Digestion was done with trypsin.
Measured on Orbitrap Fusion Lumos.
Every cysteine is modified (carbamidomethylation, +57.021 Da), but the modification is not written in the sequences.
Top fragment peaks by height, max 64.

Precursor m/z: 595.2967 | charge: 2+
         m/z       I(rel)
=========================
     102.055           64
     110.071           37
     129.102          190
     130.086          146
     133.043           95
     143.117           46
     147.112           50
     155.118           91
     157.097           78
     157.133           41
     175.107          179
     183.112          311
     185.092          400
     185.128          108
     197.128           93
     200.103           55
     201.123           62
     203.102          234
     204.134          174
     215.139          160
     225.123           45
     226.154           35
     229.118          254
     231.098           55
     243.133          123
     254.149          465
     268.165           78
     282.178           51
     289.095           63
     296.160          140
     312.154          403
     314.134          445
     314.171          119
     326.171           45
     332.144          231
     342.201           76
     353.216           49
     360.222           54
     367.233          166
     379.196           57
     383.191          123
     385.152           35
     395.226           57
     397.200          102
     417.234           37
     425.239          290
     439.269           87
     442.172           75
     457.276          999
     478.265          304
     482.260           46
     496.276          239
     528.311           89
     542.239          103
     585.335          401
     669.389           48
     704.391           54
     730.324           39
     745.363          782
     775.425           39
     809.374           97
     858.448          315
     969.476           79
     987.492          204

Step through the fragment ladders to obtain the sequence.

The precursor appears at m/z 595.2967 with charge 2+; its neutral mass is 1188.579 Da.

The y series is read from the C-terminus and starts from water plus a proton (19.018):
y1 147.112: +128.094 = K
y2 204.134: +57.022 = G
y(n) 360.222: +156.088 = tentatively R, or G + V, order unknown
y(n) 457.276: +97.054 = P
y(n) 528.311: +71.035 = A
y(n) 585.335: +57.024 = G
y(n) 745.363: +160.028 = C(+57.02)
y(n) 858.448: +113.085 = L/I
y(n) 987.492: +129.044 = E
From the end of the y ladder to the whole peptide (MH+): 202.09 = tentatively A + M, or T + T, order unknown

b ions read from the N-terminal end; the starting point is a proton (1.007):
b2 203.102: +202.095 = tentatively A + M, or T + T, order unknown
b3 332.144: +129.042 = E

These steps get as far as <gap 202.095>ELCGAP<gap 156.088>GK, leaving the gaps open. Mass does not tell L from I, so L stands for either.

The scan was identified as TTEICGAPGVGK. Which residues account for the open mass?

TT accounts for the 202.095 gap (calc. 202.095).
GV accounts for the 156.088 gap (calc. 156.090).
The peptide's calculated mass is 1188.581 Da.

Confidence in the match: 0.99
Ions assigned: y1 147.11, y2 204.13, y4 360.22, y5 457.28, y6 528.31, y7 585.34, y8 745.36, y9 858.45, y10 987.49, b2 203.10, b3 332.14, y1-H2O 129.10, y1-NH3 130.09, y10-H2O 969.48, b2-H2O 185.09, b3-H2O 314.13, a2 175.11, int. GV 157.10, int. EI-CO 215.14, int. EI-H2O 225.12, int. TE 231.10, int. EI 243.13, int. PGV 254.15, int. CGA 289.10, imm E 102.06, imm C(cam) 133.04